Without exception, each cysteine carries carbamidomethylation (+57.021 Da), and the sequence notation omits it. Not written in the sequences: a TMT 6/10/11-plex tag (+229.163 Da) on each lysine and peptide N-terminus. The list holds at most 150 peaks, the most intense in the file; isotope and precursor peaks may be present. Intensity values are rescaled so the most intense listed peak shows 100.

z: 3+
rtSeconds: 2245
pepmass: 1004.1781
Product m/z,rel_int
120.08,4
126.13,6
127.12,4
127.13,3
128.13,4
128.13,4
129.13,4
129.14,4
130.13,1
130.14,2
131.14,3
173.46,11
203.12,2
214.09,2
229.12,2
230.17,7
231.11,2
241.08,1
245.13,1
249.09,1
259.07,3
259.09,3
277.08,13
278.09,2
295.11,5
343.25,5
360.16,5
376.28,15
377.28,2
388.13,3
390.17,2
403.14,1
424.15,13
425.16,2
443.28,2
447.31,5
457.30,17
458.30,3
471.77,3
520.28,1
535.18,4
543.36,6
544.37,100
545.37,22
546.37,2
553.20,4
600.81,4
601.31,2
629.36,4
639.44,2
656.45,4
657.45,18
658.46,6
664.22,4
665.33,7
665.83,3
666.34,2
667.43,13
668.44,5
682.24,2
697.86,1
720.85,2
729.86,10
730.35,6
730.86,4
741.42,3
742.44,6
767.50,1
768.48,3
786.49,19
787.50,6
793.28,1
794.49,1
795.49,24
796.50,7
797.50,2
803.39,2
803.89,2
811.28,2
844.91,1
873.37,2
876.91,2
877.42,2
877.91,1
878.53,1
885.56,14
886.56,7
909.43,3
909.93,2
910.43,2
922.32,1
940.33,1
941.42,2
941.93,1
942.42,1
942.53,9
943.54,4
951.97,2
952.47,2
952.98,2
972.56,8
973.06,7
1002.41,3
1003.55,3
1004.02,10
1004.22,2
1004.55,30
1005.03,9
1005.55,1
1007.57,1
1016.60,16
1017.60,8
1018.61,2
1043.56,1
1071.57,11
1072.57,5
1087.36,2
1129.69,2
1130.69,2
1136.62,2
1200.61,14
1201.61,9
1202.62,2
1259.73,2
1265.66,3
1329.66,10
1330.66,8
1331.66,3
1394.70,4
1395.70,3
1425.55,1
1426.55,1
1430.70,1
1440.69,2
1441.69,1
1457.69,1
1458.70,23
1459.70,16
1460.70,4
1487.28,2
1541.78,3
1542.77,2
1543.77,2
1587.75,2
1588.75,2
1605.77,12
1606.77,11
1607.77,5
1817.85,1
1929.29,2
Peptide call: INPLQM(ox)EEEEFM(ox)EIMVEIPAK
How sure: very strong
Mods: oxidation on M6 and oxidation on M12
Molecular formula: C127[13C]8H218N26[15N]2O42S3
Intensity explained: 74%
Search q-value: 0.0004
Fragment annotation:
m/z 120.08: immonium F
m/z 126.13: reporter
m/z 127.12: reporter
m/z 127.13: reporter
m/z 128.13: reporter
m/z 128.13: reporter
m/z 129.13: reporter
m/z 129.14: reporter
m/z 130.13: reporter
m/z 130.14: reporter
m/z 131.14: reporter
m/z 203.12: internal MV-CO
m/z 229.12: internal VE
m/z 230.17: intact tag
m/z 231.11: internal MV
m/z 241.08: internal EE-H2O
m/z 245.13: internal IM
m/z 249.09: internal M(ox)E-CO
m/z 259.07: internal M(ox)E-H2O
m/z 259.09: internal EE
m/z 277.08: internal M(ox)E
m/z 278.09: internal M(ox)E iso1
m/z 295.11: internal FM(ox)
m/z 343.25: b_1
m/z 360.16: internal MVE
m/z 376.28: y_1
m/z 377.28: y_1 iso1
m/z 388.13: internal EEE
m/z 390.17: internal M(ox)EI
m/z 424.15: internal EFM(ox)
m/z 425.16: internal EFM(ox) iso1
m/z 443.28: y_6++
m/z 447.31: y_2
m/z 457.30: b_2
m/z 458.30: b_2 iso1
m/z 544.37: y_3
m/z 545.37: y_3 iso1
m/z 546.37: y_3 iso2
m/z 553.20: internal EEFM(ox)
m/z 639.44: y_4-H2O
m/z 657.45: y_4
m/z 658.46: y_4 iso1
m/z 667.43: b_4
m/z 668.44: b_4 iso1
m/z 767.50: a_5
m/z 768.48: y_5-H2O
m/z 786.49: y_5
m/z 787.50: y_5 iso1
m/z 795.49: b_5
m/z 796.50: b_5 iso1
m/z 797.50: b_5 iso2
m/z 878.53: b_6-CH4SO
m/z 885.56: y_6
m/z 886.56: y_6 iso1
m/z 942.53: b_6
m/z 1007.57: b_7-CH4SO
m/z 1016.60: y_7
m/z 1017.60: y_7 iso1
m/z 1018.61: y_7 iso2
m/z 1071.57: b_7
m/z 1072.57: b_7 iso1
m/z 1129.69: y_8
m/z 1130.69: y_8 iso1
m/z 1136.62: b_8-CH4SO
m/z 1200.61: b_8
m/z 1201.61: b_8 iso1
m/z 1202.62: b_8 iso2
m/z 1265.66: b_9-CH4SO
m/z 1329.66: b_9
m/z 1330.66: b_9 iso1
m/z 1331.66: b_9 iso2
m/z 1394.70: b_10-CH4SO
m/z 1395.70: b_10-CH4SO iso1
m/z 1430.70: a_10
m/z 1440.69: b_10-H2O
m/z 1441.69: b_10-H2O iso1
m/z 1458.70: b_10
m/z 1459.70: b_10 iso1
m/z 1460.70: b_10 iso2
m/z 1541.78: b_11-CH4SO
m/z 1542.77: b_11-CH4SO iso1
m/z 1543.77: b_11-CH4SO iso2
m/z 1587.75: b_11-H2O
m/z 1588.75: b_11-H2O iso1
m/z 1605.77: b_11
m/z 1606.77: b_11 iso1
m/z 1607.77: b_11 iso2
m/z 1817.85: b_13-CH4SO

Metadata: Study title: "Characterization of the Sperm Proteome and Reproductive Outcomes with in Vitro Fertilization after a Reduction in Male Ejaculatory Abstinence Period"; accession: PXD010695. Derived from Homo sapiens. The sample: material: sperm from semen; clinical group: normal. Digest: trypsin. Precursors were fragmented using HCD; instrument: Orbitrap Fusion.